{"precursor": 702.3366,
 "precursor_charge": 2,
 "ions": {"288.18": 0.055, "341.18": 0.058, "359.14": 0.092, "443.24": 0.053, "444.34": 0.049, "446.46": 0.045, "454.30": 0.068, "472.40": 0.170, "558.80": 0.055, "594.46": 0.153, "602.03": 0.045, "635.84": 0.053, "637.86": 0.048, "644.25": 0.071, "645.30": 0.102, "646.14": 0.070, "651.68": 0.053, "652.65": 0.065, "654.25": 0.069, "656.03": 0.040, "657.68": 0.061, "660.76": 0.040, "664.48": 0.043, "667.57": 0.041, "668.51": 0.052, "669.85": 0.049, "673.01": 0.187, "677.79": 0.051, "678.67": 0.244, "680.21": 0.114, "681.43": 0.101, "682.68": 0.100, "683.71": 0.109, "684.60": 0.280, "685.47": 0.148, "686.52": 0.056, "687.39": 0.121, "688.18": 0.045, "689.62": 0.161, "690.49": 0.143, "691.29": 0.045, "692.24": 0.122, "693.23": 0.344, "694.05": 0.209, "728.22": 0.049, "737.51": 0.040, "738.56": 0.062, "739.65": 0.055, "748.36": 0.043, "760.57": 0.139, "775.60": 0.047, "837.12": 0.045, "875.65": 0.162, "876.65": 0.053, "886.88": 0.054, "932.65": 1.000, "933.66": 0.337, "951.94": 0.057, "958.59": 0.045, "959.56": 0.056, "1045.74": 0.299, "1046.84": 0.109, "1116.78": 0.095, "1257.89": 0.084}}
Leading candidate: SEAALGDANEDAIK, probability 0.99
Intensity explained: 46%
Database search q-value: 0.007
Precursor neutral mass: 1402.659 Da
Peptide ends: one end was not made by the enzyme
Fragment assignments: y9 932.65, precursor-H2O^2 693.23, y9+i 933.66, y10 1045.74, b5 472.40, y8 875.65, y6 689.62, y12^2 594.46, y7 760.57, y10+i 1046.84, y11 1116.78, b13 1257.89, b3 288.18, y8+i 876.65, b10 958.59, y4 446.46

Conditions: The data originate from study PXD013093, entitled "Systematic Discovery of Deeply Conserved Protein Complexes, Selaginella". The sample analysed here came from Selaginella moellendorffii. Recorded for this sample: run type: fraction series; material: green tissue; extract: native protein extract, size exclusion chromatography; fraction: SEC fraction 20. Digestion of the proteins employed trypsin. The peptides were measured on Orbitrap Fusion Lumos. MS2 resolution: low (0.5 m/z tolerance).